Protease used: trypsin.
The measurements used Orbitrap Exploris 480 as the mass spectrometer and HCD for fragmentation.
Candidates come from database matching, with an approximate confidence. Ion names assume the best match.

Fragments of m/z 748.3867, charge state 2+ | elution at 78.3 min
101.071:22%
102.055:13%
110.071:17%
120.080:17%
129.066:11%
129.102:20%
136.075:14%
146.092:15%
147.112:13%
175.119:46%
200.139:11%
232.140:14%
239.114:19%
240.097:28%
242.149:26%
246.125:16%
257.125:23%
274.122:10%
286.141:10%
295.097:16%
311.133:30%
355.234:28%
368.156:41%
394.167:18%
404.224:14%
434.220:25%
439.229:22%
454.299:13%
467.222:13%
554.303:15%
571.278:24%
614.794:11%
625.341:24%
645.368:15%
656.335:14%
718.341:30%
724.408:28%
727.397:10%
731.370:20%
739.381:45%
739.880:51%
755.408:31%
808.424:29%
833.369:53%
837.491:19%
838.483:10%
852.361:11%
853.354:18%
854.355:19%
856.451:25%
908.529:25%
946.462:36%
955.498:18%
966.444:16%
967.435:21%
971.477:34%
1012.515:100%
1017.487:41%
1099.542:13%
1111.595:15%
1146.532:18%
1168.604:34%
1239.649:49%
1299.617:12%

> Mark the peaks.
101.07	a(1)
120.08	Imm-F
129.07	internal-AG
136.08	Imm-Y
175.12	y(1)
239.11	b(2)-H2O
240.10	b(2)-NH3
242.15	internal-QL
257.13	b(2)
311.13	b(3)-NH3
368.16	b(4)-NH3
404.22	y(3)
467.22	b(5)-NH3
645.37	y(5)
739.38	precursor-H2O(2+)
739.88	precursor-NH3(2+)
808.42	y(6)
955.50	y(7)
1012.52	y(8)
1111.60	y(9)
1168.60	y(10)
1239.65	y(11)

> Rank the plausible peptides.
QQAGVGFYQLTQR (high, 99%)

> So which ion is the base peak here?
At m/z 1012.515 the ion is y(8), which denotes the last 8 residues (GFYQLTQR), charge 1+.

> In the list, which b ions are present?
b2.

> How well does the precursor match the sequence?
From the calculated m/z, 748.3862, an error of +0.6 ppm follows.

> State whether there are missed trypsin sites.
None.